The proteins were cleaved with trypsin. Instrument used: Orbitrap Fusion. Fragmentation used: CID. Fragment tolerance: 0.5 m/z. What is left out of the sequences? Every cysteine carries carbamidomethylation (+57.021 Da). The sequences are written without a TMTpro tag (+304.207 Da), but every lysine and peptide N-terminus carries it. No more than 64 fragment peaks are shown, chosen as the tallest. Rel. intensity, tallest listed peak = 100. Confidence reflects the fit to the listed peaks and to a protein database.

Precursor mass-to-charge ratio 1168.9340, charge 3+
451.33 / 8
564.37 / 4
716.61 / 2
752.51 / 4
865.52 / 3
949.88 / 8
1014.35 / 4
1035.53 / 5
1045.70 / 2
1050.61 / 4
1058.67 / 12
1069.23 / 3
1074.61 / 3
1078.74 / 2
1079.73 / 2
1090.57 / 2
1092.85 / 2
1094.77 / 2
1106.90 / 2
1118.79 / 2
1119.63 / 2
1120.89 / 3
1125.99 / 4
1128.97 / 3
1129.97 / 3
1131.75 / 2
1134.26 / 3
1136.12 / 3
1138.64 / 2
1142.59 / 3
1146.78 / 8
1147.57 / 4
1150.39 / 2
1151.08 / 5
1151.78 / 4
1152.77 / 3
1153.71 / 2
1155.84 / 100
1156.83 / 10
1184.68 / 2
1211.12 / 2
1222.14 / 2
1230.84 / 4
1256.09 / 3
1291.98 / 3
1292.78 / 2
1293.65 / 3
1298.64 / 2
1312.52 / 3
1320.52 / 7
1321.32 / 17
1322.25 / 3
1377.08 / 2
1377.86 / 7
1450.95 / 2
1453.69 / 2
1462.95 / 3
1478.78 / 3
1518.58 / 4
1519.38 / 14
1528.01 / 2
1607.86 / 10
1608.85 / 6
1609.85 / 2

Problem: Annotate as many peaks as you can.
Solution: y1 +K = 451.33; y2 +L = 564.37; y4 +ST = 752.51; y5 +L = 865.52; y7 +QV = 1092.85; y14^2 = 949.88; y16^2 +EE = 1078.74; b6 = 1035.53; b10 = 1478.78; b11 +E = 1607.86; b7-NH3 = 1146.78; b11 iso1 = 1608.85

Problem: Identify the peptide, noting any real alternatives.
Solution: LLEDFLQEGEEPDEDDAYQVLSTLK (prob. 99%)

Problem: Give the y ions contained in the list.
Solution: y1, y2, y4, y5, y7, y14 and y16.

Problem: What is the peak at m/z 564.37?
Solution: Peak m/z 564.37 -> y2: the last 2 residues (LK), charge 1+.

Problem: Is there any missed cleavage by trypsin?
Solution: No missed sites.

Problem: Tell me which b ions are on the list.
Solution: b6, b10 and b11.